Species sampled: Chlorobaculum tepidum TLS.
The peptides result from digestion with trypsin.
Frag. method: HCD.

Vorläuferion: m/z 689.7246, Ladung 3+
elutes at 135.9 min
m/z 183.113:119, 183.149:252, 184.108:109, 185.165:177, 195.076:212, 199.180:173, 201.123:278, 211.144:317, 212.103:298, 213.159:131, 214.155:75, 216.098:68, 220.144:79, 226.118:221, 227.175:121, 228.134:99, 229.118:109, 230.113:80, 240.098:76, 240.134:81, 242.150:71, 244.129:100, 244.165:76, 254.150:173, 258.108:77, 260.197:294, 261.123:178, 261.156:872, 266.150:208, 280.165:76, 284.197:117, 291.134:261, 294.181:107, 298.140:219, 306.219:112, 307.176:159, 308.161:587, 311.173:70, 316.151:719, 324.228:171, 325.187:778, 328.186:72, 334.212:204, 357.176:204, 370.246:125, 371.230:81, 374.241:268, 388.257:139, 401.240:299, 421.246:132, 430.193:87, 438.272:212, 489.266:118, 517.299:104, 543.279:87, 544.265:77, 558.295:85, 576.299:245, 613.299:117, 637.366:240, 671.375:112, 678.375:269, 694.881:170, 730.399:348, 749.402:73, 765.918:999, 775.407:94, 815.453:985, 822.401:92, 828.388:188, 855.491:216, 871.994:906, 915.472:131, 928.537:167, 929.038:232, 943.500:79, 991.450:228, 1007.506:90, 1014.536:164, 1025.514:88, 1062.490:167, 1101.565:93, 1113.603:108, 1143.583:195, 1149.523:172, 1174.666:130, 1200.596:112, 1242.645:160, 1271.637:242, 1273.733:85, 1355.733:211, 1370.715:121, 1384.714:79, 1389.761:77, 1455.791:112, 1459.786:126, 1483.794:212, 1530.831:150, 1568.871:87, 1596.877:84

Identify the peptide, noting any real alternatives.
- NPILVAADVYRPAAVEQLK [0.99]

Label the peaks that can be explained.
  260.197 y2
  388.257 y3
  517.299 y4
  855.491 y8
  1174.666 y10
  1273.733 y11
  637.366 y11^2
  694.881 y12^2
  1459.786 y13
  730.399 y13^2
  1530.831 y14
  765.918 y14^2
  815.453 y15^2
  871.994 y16^2
  928.537 y17^2
  212.103 b2
  325.187 b3
  438.272 b4
  370.246 y3-18
  371.230 y3-17
  195.076 b2-17
  307.176 b3-18
  308.161 b3-17
  421.246 b4-17
  184.108 a2
  240.134 PAA internal
  242.150 VAA internal
  258.108 AAD internal
  284.197 LVA internal
  324.228 PIL internal
  357.176 VEQ internal
  929.038 y17^2 13C

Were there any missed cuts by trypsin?
None were missed.

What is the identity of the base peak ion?
mz=765.918; ion=y14^2; description=the last 14 residues (AADVYRPAAVEQLK), charge 2+

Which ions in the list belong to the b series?
b2, b3 and b4.

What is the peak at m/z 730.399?
The annotation at m/z 730.399 is y13^2, which stands for the last 13 residues (ADVYRPAAVEQLK), charge 2+.